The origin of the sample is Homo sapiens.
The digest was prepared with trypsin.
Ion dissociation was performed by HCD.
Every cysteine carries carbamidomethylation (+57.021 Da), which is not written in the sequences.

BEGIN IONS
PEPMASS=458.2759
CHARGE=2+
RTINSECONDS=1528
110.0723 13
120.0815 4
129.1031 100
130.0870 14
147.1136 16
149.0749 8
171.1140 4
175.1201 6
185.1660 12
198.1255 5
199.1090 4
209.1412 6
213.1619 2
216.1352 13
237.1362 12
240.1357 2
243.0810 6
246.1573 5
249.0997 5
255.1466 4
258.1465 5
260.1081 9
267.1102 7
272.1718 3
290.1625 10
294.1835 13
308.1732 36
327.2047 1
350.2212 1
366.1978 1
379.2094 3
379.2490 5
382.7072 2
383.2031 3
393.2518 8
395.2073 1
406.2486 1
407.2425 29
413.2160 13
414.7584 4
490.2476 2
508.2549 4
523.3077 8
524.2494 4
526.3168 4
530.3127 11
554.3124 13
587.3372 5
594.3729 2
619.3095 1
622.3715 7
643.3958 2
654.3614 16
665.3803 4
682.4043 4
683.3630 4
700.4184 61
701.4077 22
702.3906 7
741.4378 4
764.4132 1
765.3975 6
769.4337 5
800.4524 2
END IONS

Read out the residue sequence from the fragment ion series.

For the precursor at m/z 458.2759 in charge state 2+, the neutral mass is 914.537 Da.

y ladder as read from the C-terminus, with water plus a proton (19.018) as the base:
y1 147.1136: +128.0958 = K
y2 294.1835: +147.0699 = F
y3 393.2518: +99.0683 = V
y4 530.3127: +137.0609 = H
y5 643.3958: +113.0831 = L/I
y6 700.4184: +57.0226 = G
Gap from the last y ion to MH+: 215.13 = maybe K + S; order not shown

b series (read from the N-terminus; start 1.007, a proton):
b2 216.1352: +215.1279 = maybe K + S; order not shown
b ion 622.3715: +406.2363 = an unread stretch
b ion 769.4337: +147.0622 = F
Final b -> MH+ less water: 128.10 = K

What the steps support is [gap 215.1279]GLHVFK; they leave the rest open. Read L as L or I.

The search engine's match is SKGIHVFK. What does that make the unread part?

SK weighs 215.127, for the gap of 215.1279.
Calculated mass 914.534 Da; observed 914.537 Da.

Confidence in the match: almost certain, 99%
Assigned peaks:
147.11,y1
294.18,y2
393.25,y3
530.31,y4
643.40,y5
700.42,y6
414.76,y7^2
216.14,b2
622.37,b6
769.43,b7
129.10,y1-H2O
130.09,y1-NH3
406.25,y7-NH3^2
198.13,b2-H2O
199.11,b2-NH3
255.15,b3-H2O
594.37,a6
308.17,GIH internal
350.22,IHV internal
407.24,GIHV internal
110.07,Imm-H
120.08,Imm-F